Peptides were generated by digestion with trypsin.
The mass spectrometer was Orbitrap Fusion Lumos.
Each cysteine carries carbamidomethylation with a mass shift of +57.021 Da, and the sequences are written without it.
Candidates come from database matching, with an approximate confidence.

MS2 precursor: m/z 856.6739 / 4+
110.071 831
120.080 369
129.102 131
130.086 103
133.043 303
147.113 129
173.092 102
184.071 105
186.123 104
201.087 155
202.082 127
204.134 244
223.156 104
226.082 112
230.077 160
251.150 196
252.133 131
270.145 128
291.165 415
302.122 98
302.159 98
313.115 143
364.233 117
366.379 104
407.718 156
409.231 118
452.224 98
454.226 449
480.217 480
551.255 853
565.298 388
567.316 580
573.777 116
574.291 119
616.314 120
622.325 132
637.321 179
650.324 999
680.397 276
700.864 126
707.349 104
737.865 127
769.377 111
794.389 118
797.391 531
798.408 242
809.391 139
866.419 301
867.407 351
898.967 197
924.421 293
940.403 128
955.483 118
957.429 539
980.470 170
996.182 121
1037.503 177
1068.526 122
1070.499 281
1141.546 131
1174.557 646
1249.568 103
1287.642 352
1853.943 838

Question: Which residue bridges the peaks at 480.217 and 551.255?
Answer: A residue mass of 71.037, that of alanine (A), matches the observed gap of 71.038.

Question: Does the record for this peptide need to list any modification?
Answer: No, none to report.

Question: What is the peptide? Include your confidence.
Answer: DNLHAVFCLAENSVGPNATRPDDIHLLYSGK, very high

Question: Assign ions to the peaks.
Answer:
147.113	y1
204.134	y2
291.165	y3
454.226	y4
567.316	y5
680.397	y6
409.231	y7++
898.967	y16++
1853.943	y17
230.077	b2
480.217	b4
551.255	b5
650.324	b6
797.391	b7
957.429	b8
1070.499	b9
1141.546	b10
129.102	y1-H2O
130.086	y1-NH3
186.123	y2-H2O
940.403	b8-NH3
202.082	a2
452.224	a4
622.325	a6
173.092	internal-AT
201.087	internal-AE
223.156	internal-LH-CO
251.150	internal-LH
364.233	internal-IHL
110.071	H immonium
120.080	F immonium
133.043	C(cam) immonium

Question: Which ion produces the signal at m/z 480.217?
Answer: The signal at m/z 480.217 corresponds to b4, namely the first 4 residues (DNLH), charge 1+.

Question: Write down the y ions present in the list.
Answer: y1, y2, y3, y4, y5, y6, y7, y16 and y17.

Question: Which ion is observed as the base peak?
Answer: The peak at m/z 650.324 is assigned to b6, which represents the first 6 residues (DNLHAV), charge 1+.